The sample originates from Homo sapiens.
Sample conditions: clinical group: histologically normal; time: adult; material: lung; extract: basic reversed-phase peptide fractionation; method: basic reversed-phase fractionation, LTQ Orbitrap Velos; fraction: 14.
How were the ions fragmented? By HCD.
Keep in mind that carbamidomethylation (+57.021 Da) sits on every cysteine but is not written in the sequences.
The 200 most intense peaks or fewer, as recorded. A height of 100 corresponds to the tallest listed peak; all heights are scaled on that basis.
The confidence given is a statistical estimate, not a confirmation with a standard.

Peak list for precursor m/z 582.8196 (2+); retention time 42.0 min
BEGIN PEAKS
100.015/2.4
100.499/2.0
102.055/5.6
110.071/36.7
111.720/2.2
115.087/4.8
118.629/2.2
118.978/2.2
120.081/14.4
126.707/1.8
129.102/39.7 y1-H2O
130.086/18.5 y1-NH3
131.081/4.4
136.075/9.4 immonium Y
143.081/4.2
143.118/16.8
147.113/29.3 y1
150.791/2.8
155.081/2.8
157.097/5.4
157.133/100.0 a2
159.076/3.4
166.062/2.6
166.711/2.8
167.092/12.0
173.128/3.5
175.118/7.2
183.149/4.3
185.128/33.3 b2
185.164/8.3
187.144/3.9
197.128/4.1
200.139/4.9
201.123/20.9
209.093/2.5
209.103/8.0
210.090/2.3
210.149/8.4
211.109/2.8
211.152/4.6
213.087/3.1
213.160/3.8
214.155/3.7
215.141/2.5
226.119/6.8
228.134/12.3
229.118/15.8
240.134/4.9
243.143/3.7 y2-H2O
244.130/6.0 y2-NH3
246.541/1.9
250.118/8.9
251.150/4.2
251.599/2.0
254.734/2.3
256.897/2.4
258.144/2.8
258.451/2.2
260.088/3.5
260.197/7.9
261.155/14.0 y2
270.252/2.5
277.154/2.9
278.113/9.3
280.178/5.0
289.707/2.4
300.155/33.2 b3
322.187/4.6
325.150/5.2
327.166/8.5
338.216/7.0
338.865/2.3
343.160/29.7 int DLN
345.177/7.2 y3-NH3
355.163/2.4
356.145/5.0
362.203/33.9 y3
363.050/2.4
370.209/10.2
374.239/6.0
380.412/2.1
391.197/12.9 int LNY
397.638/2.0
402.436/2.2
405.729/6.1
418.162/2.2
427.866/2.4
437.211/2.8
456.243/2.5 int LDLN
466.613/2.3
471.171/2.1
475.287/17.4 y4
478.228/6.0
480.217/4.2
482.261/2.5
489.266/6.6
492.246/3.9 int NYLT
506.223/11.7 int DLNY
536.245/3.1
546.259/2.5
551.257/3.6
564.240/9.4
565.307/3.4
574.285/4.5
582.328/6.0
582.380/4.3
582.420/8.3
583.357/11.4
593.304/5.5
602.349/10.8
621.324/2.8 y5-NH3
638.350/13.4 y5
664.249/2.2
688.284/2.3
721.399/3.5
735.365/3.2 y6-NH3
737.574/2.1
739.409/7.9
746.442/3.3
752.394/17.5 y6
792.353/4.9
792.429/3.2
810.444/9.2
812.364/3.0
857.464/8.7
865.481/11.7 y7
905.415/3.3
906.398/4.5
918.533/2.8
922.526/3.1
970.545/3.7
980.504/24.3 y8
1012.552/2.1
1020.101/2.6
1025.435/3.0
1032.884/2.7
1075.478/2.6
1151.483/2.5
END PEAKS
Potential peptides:
  ALDLNYLTNK: 99%
Calculated mass: 1163.6186 Da
Intensity explained: 45%
Backbone bonds with an ion: 8 of 9
Taxon: Homo sapiens
Residues whose order the peaks leave open: A1-L2